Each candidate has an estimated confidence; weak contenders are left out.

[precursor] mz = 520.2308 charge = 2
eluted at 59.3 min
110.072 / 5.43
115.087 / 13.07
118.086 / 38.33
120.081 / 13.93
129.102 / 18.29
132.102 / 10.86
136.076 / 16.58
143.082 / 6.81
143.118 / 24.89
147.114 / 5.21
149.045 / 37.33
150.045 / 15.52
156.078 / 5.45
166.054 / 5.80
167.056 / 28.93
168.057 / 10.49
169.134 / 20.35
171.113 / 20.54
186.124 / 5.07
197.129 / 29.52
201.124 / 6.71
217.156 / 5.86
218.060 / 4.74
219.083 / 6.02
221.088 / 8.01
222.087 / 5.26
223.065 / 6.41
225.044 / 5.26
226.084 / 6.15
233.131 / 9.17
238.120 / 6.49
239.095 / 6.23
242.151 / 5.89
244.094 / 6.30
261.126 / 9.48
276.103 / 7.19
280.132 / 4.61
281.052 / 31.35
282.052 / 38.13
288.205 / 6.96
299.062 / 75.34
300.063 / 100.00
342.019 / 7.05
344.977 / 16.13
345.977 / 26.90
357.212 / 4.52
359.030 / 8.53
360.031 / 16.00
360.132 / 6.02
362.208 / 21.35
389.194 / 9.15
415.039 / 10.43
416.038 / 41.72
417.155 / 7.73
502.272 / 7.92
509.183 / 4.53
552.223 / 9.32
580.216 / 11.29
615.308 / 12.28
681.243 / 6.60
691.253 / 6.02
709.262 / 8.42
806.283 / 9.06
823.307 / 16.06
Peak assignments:
m/z 118.086: y_1+ +V
m/z 217.156: y_2+ +V
m/z 143.082: b_2+ +AA
m/z 360.132: b_4+ +GC[Carbamidomethyl]
m/z 417.155: b_5+ +G
m/z 580.216: b_6+ +Y
m/z 709.262: b_7+ +E
m/z 823.307: b_8+ +N
m/z 691.253: b_7-H2O+
m/z 806.283: b_8-NH3+
m/z 115.087: a_2+
m/z 552.223: a_6+
m/z 136.076: imm Y
Top candidate: AAGC[Carbamidomethyl]GYENVV
How sure: very high, 99%
Chemical formula: C43H66N12O16S
Calculated mass: 1038.4440 Da
Error: +2.9 ppm
Matched intensity: 16%
Backbone bonds with an ion: 7 of 9
Species: Danio rerio
Observed mass: 1038.447 Da
Cleavage: one end was not made by the enzyme
Order taken from the database: G3-C4

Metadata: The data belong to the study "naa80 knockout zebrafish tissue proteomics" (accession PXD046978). Source species: Danio rerio. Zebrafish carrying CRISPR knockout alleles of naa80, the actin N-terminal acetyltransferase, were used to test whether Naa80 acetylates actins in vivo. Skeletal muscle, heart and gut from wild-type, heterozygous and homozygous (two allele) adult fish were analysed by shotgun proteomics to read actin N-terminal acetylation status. The digesting enzyme was trypsin. The instrument was Orbitrap Exploris 480, and the fragmentation method was HCD.